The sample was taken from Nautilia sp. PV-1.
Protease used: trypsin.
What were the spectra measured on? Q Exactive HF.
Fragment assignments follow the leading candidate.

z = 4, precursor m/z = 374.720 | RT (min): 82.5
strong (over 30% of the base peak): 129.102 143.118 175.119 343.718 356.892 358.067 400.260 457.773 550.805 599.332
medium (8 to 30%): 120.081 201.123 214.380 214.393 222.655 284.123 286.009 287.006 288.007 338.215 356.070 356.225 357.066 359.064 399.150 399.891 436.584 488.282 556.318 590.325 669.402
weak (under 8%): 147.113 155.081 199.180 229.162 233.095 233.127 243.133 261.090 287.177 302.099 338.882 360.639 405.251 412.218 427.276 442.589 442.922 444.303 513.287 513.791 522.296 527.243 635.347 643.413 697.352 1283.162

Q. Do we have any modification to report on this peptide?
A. No, nothing to report.

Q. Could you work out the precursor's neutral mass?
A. It comes to 1494.851 Da, via (m/z − 1.00728) × 4.

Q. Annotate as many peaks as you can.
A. y10++ = 599.332, a2 = 143.118, y5++ = 343.718, y6++ = 400.260, y9++ = 550.805, y7++ = 457.773, y1 = 175.119, y3++ = 222.655, y10-H2O++ = 590.325, int PGED = 399.150, y10+++ = 399.891, int PGE = 284.123, y5-NH3 = 669.402, y4-NH3 = 556.318, int PG = 155.081, y11+++ isotope = 442.922, y4++ = 287.177, int KPGE = 412.218, int LE = 243.133, y8++ = 522.296, y3-NH3 = 427.276, y3 = 444.303, y11+++ = 442.589, b7 = 697.352, int GED = 302.099, y8-H2O++ isotope = 513.791, y8-H2O++ = 513.287

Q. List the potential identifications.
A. GIKPGEDILELRR (99%)